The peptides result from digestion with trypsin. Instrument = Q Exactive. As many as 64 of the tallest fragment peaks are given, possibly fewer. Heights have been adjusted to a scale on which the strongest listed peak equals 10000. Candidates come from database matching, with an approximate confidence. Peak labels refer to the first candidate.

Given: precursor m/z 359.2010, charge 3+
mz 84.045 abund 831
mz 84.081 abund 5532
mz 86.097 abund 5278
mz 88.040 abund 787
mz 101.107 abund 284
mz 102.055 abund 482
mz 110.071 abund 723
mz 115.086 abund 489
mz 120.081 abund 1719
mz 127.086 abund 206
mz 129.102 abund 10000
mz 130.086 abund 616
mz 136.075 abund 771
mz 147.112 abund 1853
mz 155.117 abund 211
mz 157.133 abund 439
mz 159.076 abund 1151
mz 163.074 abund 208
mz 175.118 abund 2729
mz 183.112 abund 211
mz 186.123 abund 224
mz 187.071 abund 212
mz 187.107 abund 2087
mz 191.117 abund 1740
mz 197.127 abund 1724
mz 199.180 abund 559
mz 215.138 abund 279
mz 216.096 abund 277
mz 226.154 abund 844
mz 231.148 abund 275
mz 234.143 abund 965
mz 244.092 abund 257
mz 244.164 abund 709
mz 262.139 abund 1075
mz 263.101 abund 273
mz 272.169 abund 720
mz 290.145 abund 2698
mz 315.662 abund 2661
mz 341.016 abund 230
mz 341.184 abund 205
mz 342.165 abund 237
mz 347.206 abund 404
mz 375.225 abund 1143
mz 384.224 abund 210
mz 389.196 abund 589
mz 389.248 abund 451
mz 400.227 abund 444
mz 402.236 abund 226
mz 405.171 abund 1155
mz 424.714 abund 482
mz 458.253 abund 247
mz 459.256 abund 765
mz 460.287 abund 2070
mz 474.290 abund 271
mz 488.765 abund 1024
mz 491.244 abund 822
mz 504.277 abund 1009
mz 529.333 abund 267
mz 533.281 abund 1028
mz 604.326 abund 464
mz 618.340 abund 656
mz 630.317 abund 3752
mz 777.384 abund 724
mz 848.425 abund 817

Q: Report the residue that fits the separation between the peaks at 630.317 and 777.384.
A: The interval measures 147.067 and matches phenylalanine (F), residue mass 147.068.

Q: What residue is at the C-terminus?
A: Arginine (R)

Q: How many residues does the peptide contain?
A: 9 residues.

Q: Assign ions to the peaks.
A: [(175.118, "y1 +R"), (290.145, "y2 +D"), (405.171, "y3 +D"), (630.317, "y5 +PK"), (315.662, "y5++"), (777.384, "y6 +F"), (389.196, "y6++"), (848.425, "y7 +A"), (424.714, "y7++"), (488.765, "y8++ +K"), (272.169, "b5++"), (347.206, "internal KAF"), (84.081, "imm K-NH3"), (88.040, "imm D"), (101.107, "imm K"), (120.081, "imm F")]

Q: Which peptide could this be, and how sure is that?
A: VKAFPKDDR
Assignment confidence: firm, 99%
Close rivals: none

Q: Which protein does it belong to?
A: Large ribosomal subunit protein uL3 (RPL3, P14126), residues 29 to 37.